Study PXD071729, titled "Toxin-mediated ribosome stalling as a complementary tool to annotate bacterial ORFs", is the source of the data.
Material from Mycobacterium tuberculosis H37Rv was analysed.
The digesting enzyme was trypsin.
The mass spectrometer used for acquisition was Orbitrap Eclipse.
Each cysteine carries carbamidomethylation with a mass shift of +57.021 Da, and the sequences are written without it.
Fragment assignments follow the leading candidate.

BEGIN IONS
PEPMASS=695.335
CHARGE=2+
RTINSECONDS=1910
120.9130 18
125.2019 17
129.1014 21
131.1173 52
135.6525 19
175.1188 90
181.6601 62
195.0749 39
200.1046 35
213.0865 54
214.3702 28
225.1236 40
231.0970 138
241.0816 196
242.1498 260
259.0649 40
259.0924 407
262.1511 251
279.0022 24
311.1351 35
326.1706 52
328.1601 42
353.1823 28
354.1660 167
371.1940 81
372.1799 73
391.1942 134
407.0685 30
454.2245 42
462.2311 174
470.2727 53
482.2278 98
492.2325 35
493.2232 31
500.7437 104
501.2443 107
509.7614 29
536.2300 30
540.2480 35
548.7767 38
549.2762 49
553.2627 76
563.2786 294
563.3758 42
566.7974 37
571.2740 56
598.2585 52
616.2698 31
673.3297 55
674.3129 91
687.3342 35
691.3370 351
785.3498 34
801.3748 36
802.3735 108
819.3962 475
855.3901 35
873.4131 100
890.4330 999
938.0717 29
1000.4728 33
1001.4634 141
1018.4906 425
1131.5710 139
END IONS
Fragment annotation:
y1 +R: 175.12
y2 +S: 262.15
y3 +E: 391.19
y4 +A: 462.23
y5 +T: 563.28
y6 +Q: 691.34
y7 +Q: 819.40
y8 +A: 890.43
y9 +Q: 1018.49
y10 +L: 1131.57
b2 +EE: 259.09
b3 +L: 372.18
b5 +QA: 571.27
y6-18: 673.33
y6-17: 674.31
y7-17: 802.37
y8-17: 873.41
y9-18: 1000.47
y9-17: 1001.46
y9-18(2+): 500.74
b2-18: 241.08
b3-18: 354.17
b4-18: 482.23
b5-18: 553.26
a2: 231.10
int. QA: 200.10
int. LQ: 242.15
int. QAQ: 328.16
int. ELQ-18: 353.18
int. ELQ: 371.19
y9-18(2+) M+1: 501.24
What it could be: {"EELQAQQTAESR": 0.99}
PTMs: none
Calculated mass: 1388.6532 Da
Explained intensity: 83%
Bond coverage: 10 of 11
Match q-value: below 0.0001
Protein match: Uncharacterized protein Rv2229c (Rv2229c, P9WLH3)
Organism: Mycobacterium tuberculosis
Measured neutral mass: 1388.655 Da
Residues whose order the peaks leave open: none